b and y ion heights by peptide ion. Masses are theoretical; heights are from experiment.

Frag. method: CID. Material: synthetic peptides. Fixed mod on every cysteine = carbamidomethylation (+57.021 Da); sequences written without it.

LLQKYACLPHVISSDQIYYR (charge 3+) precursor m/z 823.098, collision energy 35
338.182 2 y2
355.234 6 b3
429.211 2 y6++
483.329 6 b4
495.776 2 b8++
501.246 9 y3
516.243 1 y8++
544.302 1 b9++
612.832 51 b10++
614.330 11 y4
646.392 11 b5
662.366 42 b11++
690.849 12 y11++
717.429 7 b6
718.908 29 b12++
739.375 33 y12++
742.388 100 y5
762.424 6 b13++
795.917 14 y13++
805.940 19 b14++
857.415 10 y6
863.453 16 b15++
875.933 16 y14++
877.460 10 b7
911.451 37 y15++
927.483 5 b16++
944.447 17 y7
984.025 11 b17++
990.544 18 b8
992.983 100 y16++
1031.479 56 y8
1057.030 62 y17++
1065.556 3 b18++
1087.597 5 b9
1121.060 16 y18++
1144.563 61 y9
1147.088 15 b19++
1177.602 2 y19++
1224.656 2 b10
1243.632 20 y10
1380.691 4 y11
1477.743 13 y12

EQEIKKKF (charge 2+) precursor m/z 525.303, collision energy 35
166.086 2 y1
294.181 21 y2
387.151 2 b3
422.276 17 y3
442.764 100 b7++
460.782 5 y7++
550.371 12 y4
628.330 7 b5
663.455 10 y5
756.425 14 b6
792.498 10 y6

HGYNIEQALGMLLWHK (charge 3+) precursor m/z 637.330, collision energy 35
195.088 3 b2
284.172 7 y2
293.143 3 b5++
358.151 27 b3
414.233 6 y6++
421.693 23 b7++
457.212 57 b8++
470.251 25 y3
472.194 13 b4
499.286 19 y8++
513.754 10 b9++
534.805 7 y9++
583.335 30 y4
585.278 38 b5
598.834 7 y10++
607.785 7 b11++
663.355 2 y11++
664.327 15 b12++
696.419 27 y5
714.321 24 b6
719.897 2 y12++
720.869 3 b13++
776.919 3 y13++
813.909 7 b14++
827.460 19 y6
842.379 24 b7
858.451 20 y14++
882.438 34 b15++
884.481 100 y7
886.961 40 y15++
913.416 50 b8
997.565 23 y8
1026.500 9 b9
1068.602 11 y9
1083.522 16 b10
1196.661 4 y10
1214.562 8 b11
1327.646 3 b12
1440.730 2 b13
1626.810 1 b14

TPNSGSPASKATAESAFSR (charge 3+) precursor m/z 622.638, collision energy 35
199.108 9 b2
262.151 6 y2
284.148 2 y5++
313.151 3 b3
348.669 1 y6++
384.188 5 y7++
400.183 11 b4
409.219 24 y3
434.712 2 y8++
457.204 4 b5
464.230 3 b10++
470.230 5 y9++
480.257 21 y4
499.749 21 b11++
534.278 11 y10++
544.236 21 b6
550.273 27 b12++
567.289 49 y5
577.794 15 y11++
585.791 13 b13++
613.312 19 y12++
641.289 7 b7
650.312 7 b14++
661.839 85 y13++
693.828 15 b15++
696.331 59 y6
705.355 33 y14++
712.326 13 b8
729.347 10 b16++
733.865 79 y15++
767.368 49 y7
777.381 71 y16++
799.358 11 b9
802.881 7 b17++
834.403 100 y17++
846.397 1 b18++
868.416 49 y8
882.929 4 y18++
927.453 9 b10
939.453 36 y9
998.490 4 b11
1067.548 2 y10
1099.538 2 b12
1154.580 1 y11

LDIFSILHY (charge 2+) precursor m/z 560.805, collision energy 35
182.081 17 y1
229.118 27 b2
316.674 2 y5++
319.140 16 y2
342.202 28 b3
390.208 2 y6++
432.224 33 y3
446.750 38 y7++
470.269 27 b8++
489.271 25 b4
504.263 10 y8++
545.308 28 y4
576.303 8 b5
632.340 79 y5
689.387 14 b6
779.409 100 y6
802.471 4 b7
892.493 68 y7
939.530 25 b8
1007.520 8 y8

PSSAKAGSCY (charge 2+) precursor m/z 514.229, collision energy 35
182.081 8 y1
185.092 22 b2
272.124 4 b3
342.112 11 y2
343.161 12 b4
378.671 4 y7++
422.187 7 y8++
423.692 22 b9++
429.144 3 y3
465.703 5 y9++
471.256 26 b5
486.165 11 y4
542.293 4 b6
557.202 26 y5
599.315 4 b7
685.297 30 y6
686.347 9 b8
756.334 15 y7
843.367 100 y8
846.377 13 b9
930.399 33 y9

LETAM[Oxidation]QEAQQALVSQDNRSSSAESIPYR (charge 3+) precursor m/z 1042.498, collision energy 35
435.235 8 y3
548.319 3 y4
562.254 2 b5
626.818 3 y11++
635.351 6 y5
683.839 14 y12++
690.313 3 b6
741.353 8 y13++
764.394 3 y6
805.382 11 y14++
819.355 3 b7
835.431 2 y7
848.898 100 y15++
890.392 5 b8
898.432 36 y16++
922.463 3 y8
954.974 24 y17++
990.493 21 y18++
1009.495 12 y9
1015.484 21 b18++
1018.451 6 b9
1054.522 12 y19++
1096.527 2 y10
1102.516 3 b20++
1118.551 23 y20++
1146.510 6 b10
1154.070 44 y21++
1181.551 3 b22++
1217.547 8 b11
1218.591 33 y22++
1246.072 5 b23++
1282.620 36 y23++
1289.588 3 b24++
1330.631 5 b12
1346.130 3 b25++
1356.138 29 y24++
1366.671 3 y12
1391.657 12 y25++
1429.699 8 b13
1442.181 6 y26++
1476.188 2 b27++

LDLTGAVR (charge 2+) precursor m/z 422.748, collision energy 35
175.119 4 y1
201.627 13 y4++
229.118 48 b2
274.187 6 y2
308.692 12 y6++
342.202 26 b3
345.224 7 y3
402.246 78 y4
443.250 26 b4
500.271 3 b5
503.294 68 y5
571.309 3 b6
616.378 100 y6
670.377 3 b7
731.405 13 y7

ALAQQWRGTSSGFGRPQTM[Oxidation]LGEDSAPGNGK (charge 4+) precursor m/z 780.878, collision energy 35
236.629 5 y5++
256.166 3 b3
272.148 2 y6++
318.177 1 y3
373.177 1 y8++
375.199 1 y4
384.224 4 b4
427.735 5 b7++
437.699 4 y9++
456.246 3 b8++
466.209 5 y10++
472.251 57 y5
506.770 10 b9++
512.283 7 b5
522.751 6 y11++
535.274 3 b15+++
543.289 13 y6
550.286 5 b10++
558.602 3 y16+++
567.625 6 b16+++
577.609 3 y17+++
593.802 8 b11++
596.269 8 y12++
610.312 3 b17+++
622.313 16 b12++
626.632 3 y18+++
630.321 25 y7
643.994 7 b18+++
646.793 5 y13++
674.650 6 y20+++
693.006 24 b19+++
695.847 28 b13++
698.362 11 b6
703.660 10 y21+++
710.822 7 y14++
724.357 11 b14++
730.701 19 b20+++
737.343 14 y22+++
745.348 37 y8
749.708 41 b21+++
756.350 16 y23+++
759.349 33 y15++
792.722 11 b22+++
802.408 40 b15++
808.384 18 y24+++
831.064 23 b23+++
837.399 5 y16++
850.934 8 b16++
854.463 29 b7
860.075 39 b24+++
865.910 49 y17++
870.410 38 y25+++
874.390 15 y9
883.754 69 b25+++
911.485 5 b8
913.096 53 y26+++
914.964 18 b17++
916.105 7 b26+++
931.412 35 y10
935.112 7 b27+++
939.444 45 y18++
955.783 42 y27+++
965.488 10 b18++
967.955 63 y19++
973.126 6 b28+++
979.462 100 y28+++
992.134 5 b29+++
1011.471 50 y20++
1012.532 20 b9
1017.156 5 y29+++
1039.005 23 b19++
1044.496 9 y11
1054.987 28 y21++
1095.547 20 b20++
1099.564 6 b10
1124.058 9 b21++
1134.021 8 y23++
1186.596 2 b11
1188.579 6 b22++
1243.618 2 b12
1246.093 2 b23++
1289.609 3 b24++
1325.127 6 b25++

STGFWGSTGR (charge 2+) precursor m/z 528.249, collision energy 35
175.119 4 y1
189.087 10 b2
232.140 11 y2
246.108 6 b3
332.164 4 y6++
333.188 12 y3
393.177 29 b4
405.698 5 y7++
420.220 19 y4
434.209 15 y8++
477.242 85 y5
484.733 7 y9++
579.256 30 b5
636.278 6 b6
663.321 100 y6
723.310 4 b7
810.389 13 y7
824.357 5 b8
867.411 57 y8
881.379 2 b9